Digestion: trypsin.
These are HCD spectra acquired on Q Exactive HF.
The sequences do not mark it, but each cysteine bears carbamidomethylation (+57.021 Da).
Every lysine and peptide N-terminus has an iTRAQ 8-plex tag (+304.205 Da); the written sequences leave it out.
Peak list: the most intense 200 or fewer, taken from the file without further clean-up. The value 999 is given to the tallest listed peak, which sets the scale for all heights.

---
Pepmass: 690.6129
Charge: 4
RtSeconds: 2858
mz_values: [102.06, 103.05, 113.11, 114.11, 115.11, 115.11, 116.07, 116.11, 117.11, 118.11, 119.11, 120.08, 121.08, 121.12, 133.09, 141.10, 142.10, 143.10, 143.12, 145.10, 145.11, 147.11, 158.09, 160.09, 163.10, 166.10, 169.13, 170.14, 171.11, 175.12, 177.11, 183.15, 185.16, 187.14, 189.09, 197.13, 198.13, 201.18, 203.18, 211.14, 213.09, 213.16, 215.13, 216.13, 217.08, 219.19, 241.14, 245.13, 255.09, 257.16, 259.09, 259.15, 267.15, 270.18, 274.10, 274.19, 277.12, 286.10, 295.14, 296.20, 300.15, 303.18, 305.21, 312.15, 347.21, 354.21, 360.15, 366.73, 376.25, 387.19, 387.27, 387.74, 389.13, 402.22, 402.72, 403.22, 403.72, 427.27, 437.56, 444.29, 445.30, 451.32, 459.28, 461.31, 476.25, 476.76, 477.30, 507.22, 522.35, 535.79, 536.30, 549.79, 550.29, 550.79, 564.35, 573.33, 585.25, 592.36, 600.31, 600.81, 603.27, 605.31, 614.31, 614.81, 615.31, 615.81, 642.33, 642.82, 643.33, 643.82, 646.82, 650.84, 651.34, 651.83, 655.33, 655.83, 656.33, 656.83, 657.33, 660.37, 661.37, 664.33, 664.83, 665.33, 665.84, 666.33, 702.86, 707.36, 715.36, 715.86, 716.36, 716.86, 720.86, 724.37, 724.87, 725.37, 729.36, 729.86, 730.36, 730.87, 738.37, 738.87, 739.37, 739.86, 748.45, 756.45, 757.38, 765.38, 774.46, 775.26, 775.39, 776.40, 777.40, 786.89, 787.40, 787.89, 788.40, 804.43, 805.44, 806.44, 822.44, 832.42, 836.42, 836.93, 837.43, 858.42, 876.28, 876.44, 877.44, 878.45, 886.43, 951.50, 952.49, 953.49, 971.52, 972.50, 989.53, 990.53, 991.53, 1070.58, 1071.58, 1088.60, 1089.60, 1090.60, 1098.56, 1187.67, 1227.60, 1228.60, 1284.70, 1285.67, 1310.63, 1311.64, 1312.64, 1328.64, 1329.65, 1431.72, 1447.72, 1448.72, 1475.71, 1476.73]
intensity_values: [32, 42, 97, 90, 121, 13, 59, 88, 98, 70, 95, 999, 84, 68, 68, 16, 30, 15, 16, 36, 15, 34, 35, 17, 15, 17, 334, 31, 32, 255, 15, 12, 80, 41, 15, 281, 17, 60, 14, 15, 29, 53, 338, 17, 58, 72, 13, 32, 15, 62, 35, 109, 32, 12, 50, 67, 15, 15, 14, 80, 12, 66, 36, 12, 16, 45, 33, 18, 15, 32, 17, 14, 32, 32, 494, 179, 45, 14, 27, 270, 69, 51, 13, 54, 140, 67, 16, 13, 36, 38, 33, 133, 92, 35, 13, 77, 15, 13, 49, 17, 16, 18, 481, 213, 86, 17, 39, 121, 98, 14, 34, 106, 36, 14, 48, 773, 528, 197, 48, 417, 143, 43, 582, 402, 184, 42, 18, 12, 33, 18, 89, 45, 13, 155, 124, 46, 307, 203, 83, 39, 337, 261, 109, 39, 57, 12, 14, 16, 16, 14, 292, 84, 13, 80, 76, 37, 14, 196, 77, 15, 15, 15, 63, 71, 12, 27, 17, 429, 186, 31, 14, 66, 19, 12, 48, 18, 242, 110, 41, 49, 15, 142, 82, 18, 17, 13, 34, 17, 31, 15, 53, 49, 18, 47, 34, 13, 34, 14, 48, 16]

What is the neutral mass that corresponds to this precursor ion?
Evaluating 4 × (m/z − 1.00728) gives 2758.422 Da.

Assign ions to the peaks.
y(1) at 175.12, y(2) at 274.19, y(3) at 387.27, y(4) at 444.29, y(5) at 573.33, y(6) at 660.37, y(7) at 775.39, y(8) at 876.44, y(9) at 989.53, y(10) at 1088.60, y(12) at 1284.70, b(1) at 461.31, b(2) at 592.36, b(4) at 804.43, b(4)^2+ at 402.72, b(5) at 951.50, b(5)^2+ at 476.25, b(6) at 1098.56, b(6)^2+ at 549.79, b(7) at 1227.60, b(7)^2+ at 614.31, b(8) at 1328.64, b(8)^2+ at 664.83, b(9) at 1475.71, b(9)^2+ at 738.37, b(10)^2+ at 786.89, b(11)^2+ at 836.42, y(1)-NH3 at 158.09, y(2)-NH3 at 257.16, y(4)-NH3 at 427.27, y(7)-H2O at 757.38, y(8)-H2O at 858.42, y(9)-H2O at 971.52, y(9)-NH3 at 972.50, y(10)-H2O at 1070.58, y(10)-H2O^2+ at 535.79, y(15)-H2O^2+ at 822.44, b(7)-H2O^2+ at 605.31, b(8)-H2O^2+ at 655.83, b(9)-H2O^2+ at 729.36, a(2) at 564.35, int. GI-CO at 143.12, int. PV-CO at 169.13, int. GI at 171.11, int. VL-CO at 185.16, int. TD-CO at 189.09, int. PV at 197.13, int. PN[Deamidated] at 213.09, int. VL at 213.16, int. TD at 217.08, int. FP at 245.13, int. FF-CO at 267.15, int. GIV at 270.18, int. SEG at 274.10, int. FE at 277.12, int. FF at 295.14, int. PVV at 296.20, int. EGI at 300.15, int. PN[Deamidated]F at 360.15, int. SEGI at 387.19, int. DSEG at 389.13, int. PN[Deamidated]FF at 507.22, E immonium at 102.06, intact tag at 305.21, tag reporter at 113.11, tag reporter at 114.11, tag reporter at 115.11, tag reporter at 115.11, tag reporter at 116.11, tag reporter at 117.11, tag reporter at 118.11, tag reporter at 119.11, tag reporter at 121.12, int. PV-CO 13C at 170.14, int. PV 13C at 198.13, b(4)^2+ 13C at 403.22, y(4) 13C at 445.30, b(5)^2+ 13C at 476.76, y(10)-H2O^2+ 13C at 536.30, b(6)^2+ 13C at 550.29, b(6)^2+ 13C2 at 550.79, b(7)^2+ 13C at 614.81, b(7)^2+ 13C2 at 615.31, b(7)^2+ 13C3 at 615.81, b(8)-H2O^2+ 13C at 656.33, b(8)-H2O^2+ 13C2 at 656.83, b(8)-H2O^2+ 13C3 at 657.33, y(6) 13C at 661.37, b(8)^2+ 13C at 665.33, b(8)^2+ 13C2 at 665.84, b(8)^2+ 13C3 at 666.33, b(9)-H2O^2+ 13C at 729.86, b(9)-H2O^2+ 13C2 at 730.36, b(9)-H2O^2+ 13C3 at 730.87, b(9)^2+ 13C at 738.87, b(9)^2+ 13C2 at 739.37, b(9)^2+ 13C3 at 739.86, y(7) 13C at 776.40, y(7) 13C2 at 777.40, b(10)^2+ 13C at 787.40, b(4) 13C at 805.44, b(4) 13C2 at 806.44, b(11)^2+ 13C at 836.93, b(11)^2+ 13C2 at 837.43, y(8) 13C at 877.44, y(8) 13C2 at 878.45, b(5) 13C at 952.49, b(5) 13C2 at 953.49, y(9) 13C at 990.53, y(9) 13C2 at 991.53, y(10)-H2O 13C at 1071.58, y(10) 13C at 1089.60, y(10) 13C2 at 1090.60, b(7) 13C at 1228.60, b(8) 13C at 1329.65

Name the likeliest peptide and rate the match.
RMPN[Deamidated]FFETFPVVLTDSEGIVR
Probability: 0.98

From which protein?
Photosystem II CP47 reaction center protein (psbB, B0JLU7), residues 358 to 378.

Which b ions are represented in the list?
b1, b2, b4, b5, b6, b7, b8, b9, b10 and b11.